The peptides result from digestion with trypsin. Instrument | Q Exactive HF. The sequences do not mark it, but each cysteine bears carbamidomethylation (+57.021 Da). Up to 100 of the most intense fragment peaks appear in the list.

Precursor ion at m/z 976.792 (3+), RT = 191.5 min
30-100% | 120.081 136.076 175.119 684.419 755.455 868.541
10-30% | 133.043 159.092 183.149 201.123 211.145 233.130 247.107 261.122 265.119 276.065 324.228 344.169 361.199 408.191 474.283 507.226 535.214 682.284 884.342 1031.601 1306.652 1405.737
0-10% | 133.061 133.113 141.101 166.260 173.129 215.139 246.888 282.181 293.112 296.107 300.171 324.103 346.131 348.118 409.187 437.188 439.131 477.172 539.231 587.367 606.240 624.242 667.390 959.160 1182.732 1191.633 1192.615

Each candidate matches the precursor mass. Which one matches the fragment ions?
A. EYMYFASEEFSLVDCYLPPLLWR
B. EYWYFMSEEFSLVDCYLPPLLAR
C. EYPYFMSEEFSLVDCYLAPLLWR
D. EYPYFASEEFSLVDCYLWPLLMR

Candidate C, EYPYFMSEEFSLVDCYLAPLLWR.

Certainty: confident
Peak labels:
684.419  y5
755.455  y6
136.076  imm(Y)
868.541  y7
175.119  y1
120.081  imm(F)
233.130  internal-YP-CO
408.191  internal-PYF
265.119  a2
1306.652  y10
261.122  internal-YP
211.145  internal-PL
361.199  y2
159.092  imm(W)
344.169  y2-NH3
1031.601  y8
276.065  internal-DC
183.149  internal-PL-CO
474.283  y3
133.043  imm(C(cam))
682.284  b5-H2O
324.228  internal-PLL
1405.737  y11
535.214  b4-H2O
201.123  internal-SL
439.131  internal-DCY
282.181  internal-LAP
539.231  internal-PYFM
1191.633  y9
293.112  b2
173.129  internal-SL-CO
587.367  y4
296.107  internal-CY-CO
324.103  internal-CY
667.390  y5-NH3
300.171  internal-LW
437.188  internal-CYL